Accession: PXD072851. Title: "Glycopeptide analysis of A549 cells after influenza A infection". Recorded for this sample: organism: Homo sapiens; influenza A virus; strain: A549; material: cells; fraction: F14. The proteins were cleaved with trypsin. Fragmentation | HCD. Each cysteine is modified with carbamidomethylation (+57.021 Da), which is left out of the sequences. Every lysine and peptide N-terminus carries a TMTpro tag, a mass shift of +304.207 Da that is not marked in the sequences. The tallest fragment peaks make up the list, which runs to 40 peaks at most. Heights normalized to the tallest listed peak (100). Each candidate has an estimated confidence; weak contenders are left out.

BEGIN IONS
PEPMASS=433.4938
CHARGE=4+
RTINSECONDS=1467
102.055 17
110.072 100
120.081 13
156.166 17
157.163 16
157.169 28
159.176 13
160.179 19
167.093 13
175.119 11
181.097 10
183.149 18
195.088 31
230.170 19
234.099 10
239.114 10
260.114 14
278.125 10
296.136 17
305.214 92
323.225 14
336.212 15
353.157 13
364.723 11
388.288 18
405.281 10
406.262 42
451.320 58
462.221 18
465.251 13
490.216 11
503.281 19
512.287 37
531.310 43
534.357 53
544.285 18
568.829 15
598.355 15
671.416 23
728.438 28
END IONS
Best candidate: EPLGTHGHM(ox)K [firm]
Molecular formula: C63[13C]14H125N17[15N]4O21S | Precursor error: +1.7 ppm | Share of listed intensity explained: 61% | Cleavages seen: 5 of 9 | Precursor neutral mass: 1729.946 Da | Residues whose order the peaks leave open: E1-P2, G4-T5, H6-H8
Fragment annotation:
imm. E: 102.055
imm. H: 110.072
int GTH-18: 278.125
int GTH: 296.136
cleaved tag: 305.214
int GTHG: 353.157
a1: 406.262
y1: 451.320
y5^2: 465.251
y7-64^2: 512.287
b2: 531.310
y2-64: 534.357
y7^2: 544.285
y2: 598.355
y3-64: 671.416
y4-64: 728.438